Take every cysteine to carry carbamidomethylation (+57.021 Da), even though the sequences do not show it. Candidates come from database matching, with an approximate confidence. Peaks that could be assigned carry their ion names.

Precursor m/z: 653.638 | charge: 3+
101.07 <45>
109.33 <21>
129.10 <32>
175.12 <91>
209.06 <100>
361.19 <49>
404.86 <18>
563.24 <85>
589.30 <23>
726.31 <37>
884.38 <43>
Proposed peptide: unknown

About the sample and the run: The sample was prepared from Borreliella burgdorferi. The sample: strain: B31; time: stationary phase; method: Q Exactive.